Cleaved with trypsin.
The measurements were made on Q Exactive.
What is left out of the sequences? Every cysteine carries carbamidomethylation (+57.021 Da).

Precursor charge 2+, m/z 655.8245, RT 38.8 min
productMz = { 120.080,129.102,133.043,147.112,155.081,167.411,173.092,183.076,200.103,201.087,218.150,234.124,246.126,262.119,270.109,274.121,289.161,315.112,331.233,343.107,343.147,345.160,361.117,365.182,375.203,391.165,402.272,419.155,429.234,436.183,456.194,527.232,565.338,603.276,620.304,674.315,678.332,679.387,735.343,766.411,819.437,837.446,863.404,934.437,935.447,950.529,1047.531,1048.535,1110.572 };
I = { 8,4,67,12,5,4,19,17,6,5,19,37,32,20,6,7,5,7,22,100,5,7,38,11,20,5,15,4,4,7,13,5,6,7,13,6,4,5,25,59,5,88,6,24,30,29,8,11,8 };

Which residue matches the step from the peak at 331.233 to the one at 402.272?
A difference of 71.039 is observed; it matches alanine (A), residue mass 71.037.

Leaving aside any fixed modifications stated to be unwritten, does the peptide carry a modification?
None to report.

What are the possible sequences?
EACLASNYALAK
Match confidence: 0.99

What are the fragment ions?
129.102 y1-H2O, 133.043 Imm-C(cam), 147.112 y1, 173.092 a2, 183.076 b2-H2O, 201.087 b2, 218.150 y2, 246.126 int. CL-CO, 274.121 int. CL, 331.233 y3, 343.107 b3-H2O, 345.160 int. ACL, 361.117 b3, 402.272 y4, 436.183 int. ASNY, 456.194 b4-H2O, 527.232 b5-H2O, 565.338 y5, 766.411 y7, 819.437 y8-H2O, 837.446 y8, 950.529 y9, 1110.572 y10
Probably mixed in: NFIAQGPYENR/2 at m/z 654.82, with 262.119 b2, 289.161 y2, 375.203 b3, 735.343 y6, 863.404 y7, 934.437 y8